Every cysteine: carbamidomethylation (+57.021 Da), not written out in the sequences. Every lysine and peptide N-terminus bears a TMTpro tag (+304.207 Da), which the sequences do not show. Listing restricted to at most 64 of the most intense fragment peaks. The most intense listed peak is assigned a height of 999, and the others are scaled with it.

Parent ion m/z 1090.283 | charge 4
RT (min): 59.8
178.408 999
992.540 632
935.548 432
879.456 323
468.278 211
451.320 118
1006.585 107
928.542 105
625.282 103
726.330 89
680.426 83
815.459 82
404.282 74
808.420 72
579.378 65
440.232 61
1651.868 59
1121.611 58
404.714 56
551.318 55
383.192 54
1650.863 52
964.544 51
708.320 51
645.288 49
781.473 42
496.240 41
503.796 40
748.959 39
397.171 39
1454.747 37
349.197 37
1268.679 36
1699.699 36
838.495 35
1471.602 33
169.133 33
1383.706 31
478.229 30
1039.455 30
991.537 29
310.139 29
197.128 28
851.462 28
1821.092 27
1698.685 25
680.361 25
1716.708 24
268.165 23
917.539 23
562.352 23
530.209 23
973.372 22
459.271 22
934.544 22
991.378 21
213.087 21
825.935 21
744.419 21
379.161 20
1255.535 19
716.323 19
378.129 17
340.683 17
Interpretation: VM(+15.99)EQAIPPDSVETPTDSETDGSTPVADFDAPGTTQK
Estimated confidence: 99%
Also possible: n/a
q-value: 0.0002 | Organism: Homo sapiens | Measured neutral mass: 4357.103 Da | Cleavage: one end was not made by the enzyme
Peak assignments: b6 = 992.540, y6 = 935.548, b5 = 879.456, y6++ = 468.278, y1 = 451.320, y7 = 1006.585, b6-CH4SO = 928.542, internal-PPDSVE = 625.282, y3 = 680.426, b5-CH4SO = 815.459, b1 = 404.282, b4 = 808.420, y2 = 579.378, y13 isotope = 1651.868, y8 = 1121.611, b2 = 551.318, internal-PVAD = 383.192, y13 = 1650.863, a6 = 964.544, internal-PVADFD = 645.288, y4 = 781.473, internal-PPDSV = 496.240, y7++ = 503.796, internal-PPDS = 397.171, y11 = 1454.747, y9 = 1268.679, y5 = 838.495, internal-PV-CO = 169.133, y10 = 1383.706, internal-PPD = 310.139, internal-PV = 197.128, a5 = 851.462, b3 = 680.361, internal-PVA = 268.165, y6-H2O = 917.539, y2-NH3 = 562.352, internal-PTDSE = 530.209, y6-H2O++ = 459.271, internal-PD = 213.087, y13++ = 825.935, b4-CH4SO = 744.419, internal-DFD = 378.129

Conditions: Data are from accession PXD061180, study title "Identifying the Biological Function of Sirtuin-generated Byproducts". Species sampled: Homo sapiens. Sample conditions: strain: HCT116; material: cell lysate; extract: soluble fraction after 48-58 °C heat gradient; multiplexed treatments: water control, O-acetyl-ADP-ribose, ADP-ribose, nicotinamide, NAD, AMP (1 mM each). Peptides were generated by digestion with trypsin. Data were collected with HCD fragmentation on Orbitrap Fusion Lumos.